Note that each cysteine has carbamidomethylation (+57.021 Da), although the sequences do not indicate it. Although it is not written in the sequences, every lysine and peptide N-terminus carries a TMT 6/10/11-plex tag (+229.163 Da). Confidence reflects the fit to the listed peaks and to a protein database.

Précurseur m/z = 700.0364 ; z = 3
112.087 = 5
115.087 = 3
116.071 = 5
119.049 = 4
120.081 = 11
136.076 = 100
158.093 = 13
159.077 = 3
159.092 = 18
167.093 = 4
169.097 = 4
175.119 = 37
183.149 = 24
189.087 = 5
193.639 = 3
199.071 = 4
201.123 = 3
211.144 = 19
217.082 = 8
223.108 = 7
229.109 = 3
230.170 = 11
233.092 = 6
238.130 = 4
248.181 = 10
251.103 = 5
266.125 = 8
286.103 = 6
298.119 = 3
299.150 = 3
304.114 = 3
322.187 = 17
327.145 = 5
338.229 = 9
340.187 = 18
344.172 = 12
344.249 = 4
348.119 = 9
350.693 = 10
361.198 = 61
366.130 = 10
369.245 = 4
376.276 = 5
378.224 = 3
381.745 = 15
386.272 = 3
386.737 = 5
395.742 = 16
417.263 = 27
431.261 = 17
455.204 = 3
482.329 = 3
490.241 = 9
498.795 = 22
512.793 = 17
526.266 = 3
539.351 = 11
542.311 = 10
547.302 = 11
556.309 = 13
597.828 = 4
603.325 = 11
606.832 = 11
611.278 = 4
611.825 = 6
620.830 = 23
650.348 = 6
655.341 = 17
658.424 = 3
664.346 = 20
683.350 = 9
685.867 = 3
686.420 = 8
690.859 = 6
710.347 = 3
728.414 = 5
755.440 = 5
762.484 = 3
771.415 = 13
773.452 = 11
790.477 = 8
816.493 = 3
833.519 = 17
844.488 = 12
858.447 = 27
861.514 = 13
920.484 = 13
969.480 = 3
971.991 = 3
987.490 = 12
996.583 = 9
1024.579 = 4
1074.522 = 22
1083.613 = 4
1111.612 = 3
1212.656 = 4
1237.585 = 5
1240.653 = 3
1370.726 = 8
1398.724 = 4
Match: RLGFSAYSESAPLEWR (very strong)
Modified residues: only the fixed ones
Explained intensity: 75%
Bonds covered: 12 of 15
Order not shown by the fragments: L2-S5
Identified fragments: 112.09 = imm R-17; 120.08 = imm F; 136.08 = imm Y; 158.09 = y1-17; 159.08 = int SA; 159.09 = imm W; 169.10 = int AP; 175.12 = y1; 183.15 = int PL-28; 189.09 = int SE-28; 193.64 = b1^2; 199.07 = int SE-18; 211.14 = int PL; 217.08 = int SE; 223.11 = int YS-28; 230.17 = whole tag; 233.09 = int YS-18; 251.10 = int YS; 286.10 = int SES-18; 304.11 = int SES; 340.19 = int PLE; 344.17 = y2-17; 350.69 = y5^2; 361.20 = y2; 386.27 = b1; 386.74 = b5-18^2; 395.74 = b5^2; 431.26 = b6^2; 482.33 = b2-17; 490.24 = y3; 512.79 = b7^2; 526.27 = int PLEW; 539.35 = b3-17; 547.30 = b8-18^2; 556.31 = b8^2; 603.33 = y4; 611.83 = b9-18^2; 620.83 = b9^2; 655.34 = b10-18^2; 664.35 = b10^2; 683.35 = y5-17; 686.42 = b4-17; 690.86 = b11-18^2; 762.48 = a5; 771.42 = y6; 773.45 = b5-17; 790.48 = b5; 833.52 = a6; 844.49 = b6-17; 858.45 = y7; 861.51 = b6; 969.48 = y8-18; 987.49 = y8; 996.58 = a7; 1024.58 = b7; 1074.52 = y9; 1083.61 = a8; 1111.61 = b8; 1212.66 = a9; 1237.59 = y10; 1240.65 = b9; 1370.73 = a11; 1398.72 = b11

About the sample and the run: The biological source of the sample is Synechococcus elongatus PCC 7942 = FACHB-805. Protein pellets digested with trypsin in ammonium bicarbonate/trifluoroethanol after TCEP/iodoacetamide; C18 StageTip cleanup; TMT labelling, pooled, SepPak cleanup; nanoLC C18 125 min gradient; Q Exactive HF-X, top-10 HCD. Sample details: strain: PCC 7942. Proteolytic enzyme: trypsin.